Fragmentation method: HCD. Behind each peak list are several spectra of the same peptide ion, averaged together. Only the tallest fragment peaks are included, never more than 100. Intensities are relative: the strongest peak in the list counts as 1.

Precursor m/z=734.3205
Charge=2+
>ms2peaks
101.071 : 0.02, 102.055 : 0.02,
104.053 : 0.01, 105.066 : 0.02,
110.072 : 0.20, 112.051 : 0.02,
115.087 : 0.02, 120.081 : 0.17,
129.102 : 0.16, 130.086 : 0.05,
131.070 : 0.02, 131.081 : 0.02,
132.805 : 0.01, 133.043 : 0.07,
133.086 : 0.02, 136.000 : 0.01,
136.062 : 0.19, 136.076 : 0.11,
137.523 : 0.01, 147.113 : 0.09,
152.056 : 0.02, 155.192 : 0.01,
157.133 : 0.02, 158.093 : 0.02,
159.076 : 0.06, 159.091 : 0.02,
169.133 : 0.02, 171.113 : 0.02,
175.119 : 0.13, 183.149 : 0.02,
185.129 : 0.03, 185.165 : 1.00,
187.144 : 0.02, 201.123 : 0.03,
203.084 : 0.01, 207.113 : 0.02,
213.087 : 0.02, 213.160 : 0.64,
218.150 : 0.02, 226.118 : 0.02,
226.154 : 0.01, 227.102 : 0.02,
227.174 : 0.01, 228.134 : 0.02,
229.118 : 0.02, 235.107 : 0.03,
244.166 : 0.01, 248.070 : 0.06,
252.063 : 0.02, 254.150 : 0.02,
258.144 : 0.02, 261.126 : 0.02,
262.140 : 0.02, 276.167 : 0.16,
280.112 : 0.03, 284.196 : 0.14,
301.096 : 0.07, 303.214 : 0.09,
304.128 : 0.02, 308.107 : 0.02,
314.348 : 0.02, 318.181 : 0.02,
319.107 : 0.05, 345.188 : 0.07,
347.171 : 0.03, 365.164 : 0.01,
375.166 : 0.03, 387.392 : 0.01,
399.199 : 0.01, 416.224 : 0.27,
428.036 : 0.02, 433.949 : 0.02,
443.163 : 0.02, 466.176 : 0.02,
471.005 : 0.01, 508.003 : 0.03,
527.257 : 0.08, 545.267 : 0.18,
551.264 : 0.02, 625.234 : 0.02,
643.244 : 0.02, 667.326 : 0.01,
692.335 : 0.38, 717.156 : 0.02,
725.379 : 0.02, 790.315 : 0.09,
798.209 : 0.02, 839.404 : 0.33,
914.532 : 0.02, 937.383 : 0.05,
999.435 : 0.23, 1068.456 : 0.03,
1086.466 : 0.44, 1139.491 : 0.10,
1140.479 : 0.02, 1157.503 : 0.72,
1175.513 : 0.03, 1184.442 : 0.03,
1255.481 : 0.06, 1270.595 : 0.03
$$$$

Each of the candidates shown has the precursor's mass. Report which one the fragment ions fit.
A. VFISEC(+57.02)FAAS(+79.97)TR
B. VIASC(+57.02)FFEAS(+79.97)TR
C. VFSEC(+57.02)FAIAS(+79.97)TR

VIASC(+57.02)FFEAS(+79.97)TR, listed as B.

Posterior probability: 90%
Lower-ranked matches: VIASC(+57.02)FFEAST(+79.97)R (5%)
Labelled peaks, taking the likeliest candidate: 102.055 = imm. E | 120.081 = imm. F | 131.081 = int(AS-CO) | 133.043 = imm. C(cam) | 157.133 = int(IA-CO) | 158.093 = y1-NH3 | 159.076 = int(AS) | 175.119 = y1 | 185.129 = int(IA) | 185.165 = a2 | 213.160 = b2 | 248.070 = int(SC(+57.02)) | 276.167 = y2 | 280.112 = int(C(+57.02)F-CO) | 284.196 = b3 | 301.096 = int(ASC(+57.02)-H2O) | 308.107 = int(C(+57.02)F) | 319.107 = int(ASC(+57.02)) | 345.188 = y3-H3PO4 | 416.224 = y4-H3PO4 | 443.163 = y3 | 466.176 = int(ASC(+57.02)F) | 545.267 = y5-H3PO4 | 625.234 = y5-H2O | 643.244 = y5 | 692.335 = y6-H3PO4 | 790.315 = y6 | 839.404 = y7-H3PO4 | 937.383 = y7 | 999.435 = y8-H3PO4 | 1086.466 = y9-H3PO4 | 1157.503 = y10-H3PO4 | 1184.442 = y9 | 1255.481 = y10 | 1270.595 = y11-H3PO4